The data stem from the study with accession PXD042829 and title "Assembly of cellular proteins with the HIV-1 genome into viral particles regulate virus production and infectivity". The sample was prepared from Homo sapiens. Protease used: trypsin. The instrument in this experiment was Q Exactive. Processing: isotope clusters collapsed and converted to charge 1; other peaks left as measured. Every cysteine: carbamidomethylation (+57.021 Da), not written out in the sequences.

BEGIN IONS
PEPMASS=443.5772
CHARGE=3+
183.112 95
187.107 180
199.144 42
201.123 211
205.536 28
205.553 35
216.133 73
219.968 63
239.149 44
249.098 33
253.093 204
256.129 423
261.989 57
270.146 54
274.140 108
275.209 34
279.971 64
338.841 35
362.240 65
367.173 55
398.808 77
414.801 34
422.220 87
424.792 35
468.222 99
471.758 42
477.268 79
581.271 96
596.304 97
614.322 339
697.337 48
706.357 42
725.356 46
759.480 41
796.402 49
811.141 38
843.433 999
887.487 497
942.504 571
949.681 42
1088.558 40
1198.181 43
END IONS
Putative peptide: LSSVVTQHDSKK
Probability correct: 99%
Modified residues: none | Monoisotopic mass: 1327.7096 Da | Precursor error: +0.1 ppm | Explained intensity: 71% | Backbone bonds with an ion: 7 of 11 | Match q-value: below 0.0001 | Source protein: Tyrosine--tRNA ligase, cytoplasmic (YARS1, P54577) | Species: Homo sapiens | Observed mass: 1327.710 Da | Stretches of unproven order: L1-S2, S3-V4, T6-Q7
What each peak is:
183.112	b2-H2O
187.107	int(SV)
199.144	int(VV)
201.123	b2
216.133	int(SK)
253.093	int(HD)
256.129	int(SSV-H2O)
270.146	b3-H2O
274.140	int(SSV)
275.209	y2
362.240	y3
367.173	int(TQH)
422.220	y7 2+
468.222	int(HDSK)
471.758	y8 2+
477.268	y4
614.322	y5
725.356	y6-NH3
843.433	y7
942.504	y8